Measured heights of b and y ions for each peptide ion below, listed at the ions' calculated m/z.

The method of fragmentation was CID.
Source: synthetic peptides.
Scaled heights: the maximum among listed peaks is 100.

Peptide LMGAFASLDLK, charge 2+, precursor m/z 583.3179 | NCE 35
245.132 17 b2
260.197 11 y2
288.174 1 y5++
302.153 7 b3
373.190 12 b4
375.224 4 y3
397.226 1 y7++
461.256 2 y9++
488.308 3 y4
520.259 10 b5
526.776 7 y10++
575.340 16 y5
591.296 2 b6
646.377 25 y6
678.328 2 b7
791.412 3 b8
793.445 44 y7
864.483 6 y8
906.439 12 b9
921.504 100 y9
1019.523 2 b10
1052.544 4 y10

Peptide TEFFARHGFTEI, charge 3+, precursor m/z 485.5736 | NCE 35
231.098 8 b2
261.145 1 y2
352.174 1 y6++
362.192 1 y3
376.690 1 b6++
378.166 1 b3
430.225 1 y7++
445.219 1 b7++
473.730 6 b8++
509.261 1 y4
525.234 1 b4
539.277 3 y9++
547.264 4 b9++
566.282 1 y5
597.788 7 b10++
612.812 40 y10++
662.309 100 b11++
677.333 3 y11++
703.341 1 y6
752.373 1 b6
859.442 1 y7
889.432 1 b7
930.479 1 y8
946.453 1 b8
1093.521 1 b9

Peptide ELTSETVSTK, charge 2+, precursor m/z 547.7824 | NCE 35
243.134 14 b2
248.160 13 y2
335.193 100 y3
344.182 6 b3
376.195 1 y7++
426.719 63 y8++
431.214 1 b4
434.261 34 y4
483.261 1 y9++
535.309 91 y5
560.256 1 b5
661.304 2 b6
664.351 40 y6
751.383 60 y7
760.372 4 b7
847.404 1 b8
852.431 59 y8
948.452 1 b9
965.515 1 y9

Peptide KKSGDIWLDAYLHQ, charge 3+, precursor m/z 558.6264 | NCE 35
199.113 1 y3++
201.129 1 b4++
257.197 2 b2
258.642 1 b5++
284.135 11 y2
315.184 2 b6++
316.164 1 y5++
344.229 1 b3
397.219 18 y3
401.251 1 b4
430.219 11 y7++
464.766 67 b8++
516.278 8 b5
522.280 54 b9++
523.259 23 y8++
557.798 1 b10++
560.283 2 y4
579.801 2 y9++
629.362 23 b6
631.320 37 y5
637.314 1 y10++
639.330 24 b11++
665.825 1 y11++
695.872 16 b12++
709.341 2 y12++
746.347 100 y6
764.401 33 b13++
773.388 7 y13++
815.441 23 b7
859.431 28 y7
928.525 6 b8
1043.552 1 b9
1045.510 2 y8
1114.589 1 b10
1158.594 1 y9
1273.621 1 y10
1277.652 1 b11
1330.643 1 y11
1390.737 1 b12
1417.675 1 y12

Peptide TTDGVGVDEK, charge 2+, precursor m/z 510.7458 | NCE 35
147.113 1 y1
203.103 20 b2
274.140 1 y5++
276.155 16 y2
318.130 5 b3
352.185 1 y7++
375.151 3 b4
391.182 16 y3
409.698 1 y8++
460.222 5 y9++
474.219 19 b5
490.251 5 y4
531.241 2 b6
547.272 65 y5
630.309 7 b7
646.341 7 y6
703.362 23 y7
745.336 19 b8
818.389 100 y8
874.379 3 b9
919.437 3 y9

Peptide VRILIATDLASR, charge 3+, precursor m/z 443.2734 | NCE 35
128.592 1 b2++
167.098 1 y3++
175.119 5 y1
185.134 5 b3++
223.640 5 y4++
241.676 2 b4++
256.177 2 b2
262.151 24 y2
281.153 7 y5++
298.218 8 b5++
331.677 33 y6++
333.188 100 y3
333.737 36 b6++
367.196 18 y7++
369.261 4 b3
384.261 35 b7++
441.774 1 b8++
446.272 6 y4
480.280 1 y9++
482.345 18 b4
498.316 61 b9++
533.835 95 b10++
536.822 1 y10++
561.299 30 y5
577.351 10 b11++
595.429 37 b5
614.872 4 y11++
662.347 14 y6
666.466 25 b6
733.384 6 y7
767.514 5 b7
882.541 14 b8
995.625 1 b9

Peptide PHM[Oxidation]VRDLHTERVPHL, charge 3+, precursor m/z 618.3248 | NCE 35
235.119 15 b2
241.115 1 b4++
269.161 3 y2
311.195 3 y5++
319.166 1 b5++
366.214 8 y3
376.679 3 b6++
382.154 2 b3
426.240 3 y7++
433.221 5 b7++
465.282 4 y4
481.223 3 b4
494.770 13 y8++
501.751 12 b8++
551.312 100 y9++
552.274 33 b9++
608.825 69 y10++
621.383 1 y5
637.324 1 b5
686.876 2 y11++
694.846 7 b11++
736.410 13 y12++
744.380 23 b12++
750.426 5 y6
752.351 60 b6
792.907 7 b13++
809.928 35 y13++
851.473 25 y7
861.436 14 b14++
865.435 4 b7
878.457 8 y14++
988.532 3 y8
1002.494 3 b8
1101.616 2 y9
1103.542 1 b9
1232.584 1 b10

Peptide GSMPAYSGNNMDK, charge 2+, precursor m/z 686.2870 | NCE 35
262.140 1 y2
276.101 1 b3
373.154 1 b4
383.163 1 y7++
393.180 1 y3
444.191 2 b5
464.695 1 y8++
500.214 1 y9++
507.223 1 y4
548.740 100 y10++
607.254 5 b6
614.260 19 y11++
621.266 1 y5
657.776 2 y12++
678.288 7 y6
694.286 1 b7
751.308 1 b8
765.320 13 y7
865.351 1 b9
928.383 9 y8
979.394 1 b10
999.420 3 y9
1096.473 22 y10
1110.434 1 b11
1225.461 1 b12
1227.513 1 y11

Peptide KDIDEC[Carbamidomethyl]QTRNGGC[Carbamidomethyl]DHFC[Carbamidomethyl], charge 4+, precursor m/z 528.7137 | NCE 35
179.048 20 y1
179.110 20 b3++
232.092 1 y3++
244.129 3 b2
301.145 7 b5++
326.117 7 y2
357.213 13 b3
369.620 13 y5++
381.160 31 b6++
398.131 7 y6++
408.494 4 y10+++
420.859 4 b10+++
426.642 9 y7++
439.867 15 b11+++
445.190 25 b7++
451.180 14 y11+++
458.874 26 b12+++
463.176 13 y3
472.240 23 b4
483.663 9 y8++
495.713 15 b8++
504.524 34 y12+++
512.217 30 b13+++
547.538 5 y13+++
550.560 2 b14+++
561.714 14 y9++
573.764 5 b9++
578.203 27 y4
585.880 11 y14+++
596.246 10 b15+++
601.283 31 b5
612.238 60 y10++
623.575 6 y15+++
630.786 11 b10++
645.269 31 b16+++
659.296 28 b11++
676.267 100 y11++
687.807 14 b12++
738.233 19 y5
756.282 5 y12++
761.313 9 b6
767.822 1 b13++
795.255 6 y6
825.336 1 b14++
852.276 2 y7
878.317 13 y14++
889.372 2 b7
893.865 1 b15++
934.859 1 y15++
966.319 1 y8
967.399 1 b16++
990.420 1 b8
992.373 1 y16++
1146.521 1 b9

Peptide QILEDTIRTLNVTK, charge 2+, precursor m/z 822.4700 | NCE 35
242.150 1 b2
248.160 2 y2
347.229 2 y3
355.234 1 b3
416.256 1 y7++
461.272 1 y4
484.277 2 b4
485.272 1 b8++
523.322 3 y9++
574.356 1 y5
580.835 4 y10++
592.338 2 b10++
599.304 1 b5
645.357 2 y11++
649.359 2 b11++
675.404 4 y6
700.351 5 b6
701.899 8 y12++
749.417 6 b13++
758.441 22 y13++
813.435 100 b7
831.505 4 y7
944.589 2 y8
969.536 2 b8
1045.636 7 y9
1070.584 2 b9
1160.663 3 y10
1183.668 3 b10
1289.706 2 y11
1297.711 1 b11
1396.779 4 b12
1402.790 3 y12
1497.827 3 b13
1515.874 2 y13

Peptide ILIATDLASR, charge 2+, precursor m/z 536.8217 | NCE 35
175.119 1 y1
227.175 42 b2
262.151 9 y2
331.677 1 y6++
333.188 7 y3
340.259 17 b3
367.196 1 y7++
411.297 13 b4
423.738 15 y8++
446.272 6 y4
480.280 2 y9++
512.344 7 b5
561.299 14 y5
627.371 4 b6
662.347 32 y6
733.384 49 y7
740.455 4 b7
811.492 9 b8
846.468 100 y8
898.524 1 b9
959.552 3 y9

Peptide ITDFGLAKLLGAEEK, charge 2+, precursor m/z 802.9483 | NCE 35
276.155 9 y2
330.166 6 b3
380.216 1 y7++
405.198 5 y3
444.263 1 y8++
476.235 7 y4
477.234 3 b4
479.782 1 y9++
480.282 1 b9++
533.257 38 y5
534.256 18 b5
536.324 2 y10++
536.824 2 b10++
564.835 7 y11++
565.334 7 b11++
638.369 100 y12++
646.341 30 y6
647.340 15 b6
665.374 1 b13++
695.882 47 y13++
718.377 12 b7
729.896 2 b14++
746.406 41 y14++
759.425 44 y7
846.472 5 b8
887.520 45 y8
958.557 60 y9
959.556 46 b9
1071.641 15 y10
1072.640 37 b10
1128.662 38 y11
1129.662 26 b11
1200.699 7 b12
1275.731 8 y12
1329.741 16 b13
1390.758 10 y13
1458.784 8 b14
1491.805 1 y14